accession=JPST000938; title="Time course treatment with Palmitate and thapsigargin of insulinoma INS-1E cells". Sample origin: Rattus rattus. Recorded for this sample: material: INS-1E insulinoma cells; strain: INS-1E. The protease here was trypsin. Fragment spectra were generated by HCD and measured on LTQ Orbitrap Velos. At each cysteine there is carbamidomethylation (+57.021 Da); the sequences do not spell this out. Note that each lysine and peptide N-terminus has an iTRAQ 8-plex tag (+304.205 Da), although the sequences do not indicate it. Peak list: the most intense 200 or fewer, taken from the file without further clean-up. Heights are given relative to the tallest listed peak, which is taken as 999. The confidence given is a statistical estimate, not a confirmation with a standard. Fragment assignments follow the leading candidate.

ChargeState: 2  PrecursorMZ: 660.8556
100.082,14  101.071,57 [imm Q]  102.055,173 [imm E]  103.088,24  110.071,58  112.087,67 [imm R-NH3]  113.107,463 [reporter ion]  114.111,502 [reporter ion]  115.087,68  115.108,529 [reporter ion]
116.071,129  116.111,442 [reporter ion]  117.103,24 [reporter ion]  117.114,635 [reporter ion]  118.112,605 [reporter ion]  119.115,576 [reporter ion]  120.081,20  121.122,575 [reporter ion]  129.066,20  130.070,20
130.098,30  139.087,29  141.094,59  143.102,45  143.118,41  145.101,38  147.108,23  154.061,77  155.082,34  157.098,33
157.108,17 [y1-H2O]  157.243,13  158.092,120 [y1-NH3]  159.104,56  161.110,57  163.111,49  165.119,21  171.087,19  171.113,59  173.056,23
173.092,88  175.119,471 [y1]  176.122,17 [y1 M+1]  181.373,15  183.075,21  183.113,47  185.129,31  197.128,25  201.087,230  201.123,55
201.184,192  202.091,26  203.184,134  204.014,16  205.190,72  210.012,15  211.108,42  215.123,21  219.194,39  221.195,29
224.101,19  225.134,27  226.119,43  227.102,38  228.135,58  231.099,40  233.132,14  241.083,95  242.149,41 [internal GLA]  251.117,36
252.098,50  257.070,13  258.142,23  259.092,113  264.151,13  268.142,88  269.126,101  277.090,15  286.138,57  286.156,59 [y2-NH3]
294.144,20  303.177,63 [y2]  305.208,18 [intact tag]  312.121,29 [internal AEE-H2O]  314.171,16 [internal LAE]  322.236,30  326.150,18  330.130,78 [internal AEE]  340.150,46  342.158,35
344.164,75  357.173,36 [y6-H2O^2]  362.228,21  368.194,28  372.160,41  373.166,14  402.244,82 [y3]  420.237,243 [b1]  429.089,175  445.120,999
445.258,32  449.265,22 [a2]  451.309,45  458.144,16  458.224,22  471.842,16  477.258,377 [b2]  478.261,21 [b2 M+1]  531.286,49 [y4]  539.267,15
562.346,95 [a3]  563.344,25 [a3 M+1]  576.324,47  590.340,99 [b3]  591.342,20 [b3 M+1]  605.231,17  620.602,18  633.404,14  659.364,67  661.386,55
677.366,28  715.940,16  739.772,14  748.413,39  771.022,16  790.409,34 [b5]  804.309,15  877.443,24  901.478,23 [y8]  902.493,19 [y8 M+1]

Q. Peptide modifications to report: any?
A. No modification to report.

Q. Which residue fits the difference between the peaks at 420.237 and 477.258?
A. For a gap of 57.021, the match is glycine (G), with residue mass 57.021.

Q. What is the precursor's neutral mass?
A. 1319.697 Da, where the mass equals 2 times (m/z − 1.00728).

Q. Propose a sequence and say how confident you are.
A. DGLAEEVQR
Probability correct: 0.99

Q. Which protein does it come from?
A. Alpha-internexin (Ina, P23565, Rattus norvegicus), residues 169 to 177.